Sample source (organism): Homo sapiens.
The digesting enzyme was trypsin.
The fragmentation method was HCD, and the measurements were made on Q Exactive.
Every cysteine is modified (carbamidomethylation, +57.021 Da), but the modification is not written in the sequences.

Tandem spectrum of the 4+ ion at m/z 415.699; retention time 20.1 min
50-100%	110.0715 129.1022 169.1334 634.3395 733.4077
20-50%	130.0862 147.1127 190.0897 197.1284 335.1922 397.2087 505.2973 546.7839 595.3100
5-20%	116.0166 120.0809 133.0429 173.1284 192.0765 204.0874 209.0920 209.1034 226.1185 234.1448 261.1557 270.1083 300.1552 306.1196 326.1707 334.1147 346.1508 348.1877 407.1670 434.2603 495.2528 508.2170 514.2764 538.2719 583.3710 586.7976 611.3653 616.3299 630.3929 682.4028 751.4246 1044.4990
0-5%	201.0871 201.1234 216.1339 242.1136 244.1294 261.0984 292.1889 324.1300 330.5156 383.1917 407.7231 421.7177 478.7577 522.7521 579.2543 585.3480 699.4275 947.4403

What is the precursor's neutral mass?
1658.767 Da, found by subtracting 1.00728 from the m/z and multiplying the difference by 4.

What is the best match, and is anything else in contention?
{"M[+15.9949]DAHPPRLFACSNK": 0.99}

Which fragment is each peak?
H immonium = 110.0715, F immonium = 120.0809, y1-18 = 129.1022, y1-17 = 130.0862, C(cam) immonium = 133.0429, y1 = 147.1127, y2-17 = 244.1294, y2 = 261.1557, b3-64 = 270.1083, b6-18^2 = 324.1300, y3 = 348.1877, y10^3 = 397.2087, b4-64 = 407.1670, y4 = 508.2170, y9-17^2 = 538.2719, y9^2 = 546.7839, y5 = 579.2543, PRLFA internal = 585.3480, y10-17^2 = 586.7976, y10^2 = 595.3100, PPRLF internal = 611.3653, PPRLFA internal = 682.4028

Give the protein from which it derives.
Gelsolin (GSN, P06396), residues 662 to 675; number of other genes with the same peptide: 1.

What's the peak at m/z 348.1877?
The ion at m/z 348.1877 is y3, corresponding to the last 3 residues (SNK), charge 1+.

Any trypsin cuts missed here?
Yes, 1: after R7.

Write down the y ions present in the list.
y1, y2, y3, y4, y5, y9 and y10.